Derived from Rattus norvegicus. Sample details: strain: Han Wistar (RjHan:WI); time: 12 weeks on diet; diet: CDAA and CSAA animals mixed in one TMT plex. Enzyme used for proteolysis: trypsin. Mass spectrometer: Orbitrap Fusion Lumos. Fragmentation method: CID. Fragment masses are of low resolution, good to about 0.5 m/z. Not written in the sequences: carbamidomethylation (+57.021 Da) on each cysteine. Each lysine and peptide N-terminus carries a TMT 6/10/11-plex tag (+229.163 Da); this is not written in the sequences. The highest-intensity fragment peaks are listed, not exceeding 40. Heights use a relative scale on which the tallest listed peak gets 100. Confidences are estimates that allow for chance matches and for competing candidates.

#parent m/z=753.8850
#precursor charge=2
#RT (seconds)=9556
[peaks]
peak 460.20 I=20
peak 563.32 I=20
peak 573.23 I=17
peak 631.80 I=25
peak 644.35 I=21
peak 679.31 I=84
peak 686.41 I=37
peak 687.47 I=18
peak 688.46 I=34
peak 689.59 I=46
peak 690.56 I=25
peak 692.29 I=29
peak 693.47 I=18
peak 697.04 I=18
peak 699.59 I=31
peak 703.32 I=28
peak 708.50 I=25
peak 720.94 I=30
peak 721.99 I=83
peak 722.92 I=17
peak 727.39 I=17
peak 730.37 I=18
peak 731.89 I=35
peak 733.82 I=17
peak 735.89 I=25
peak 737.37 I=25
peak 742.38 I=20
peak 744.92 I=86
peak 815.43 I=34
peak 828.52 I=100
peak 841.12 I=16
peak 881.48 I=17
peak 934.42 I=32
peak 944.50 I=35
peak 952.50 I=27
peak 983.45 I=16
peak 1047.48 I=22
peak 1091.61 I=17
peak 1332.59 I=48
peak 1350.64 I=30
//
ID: TELLEEICDR 99%
Modified residues: only the fixed ones | Molecular formula: C60[13C]4H108N15[15N]O23S | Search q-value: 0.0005 | Organism: Rattus norvegicus | Peptide ends: one end was not made by the enzyme | Residues the ladder does not order: T1-E2, I7-D9
Marked peaks: y4 = 563.32; y5 = 692.29; y7 = 934.42; y8 = 1047.48; b2 = 460.20; b3 = 573.23; b4 = 686.41; b5 = 815.43; b6 = 944.50; b9 = 1332.59; prec-H2O++ = 744.92; b4 iso1 = 687.47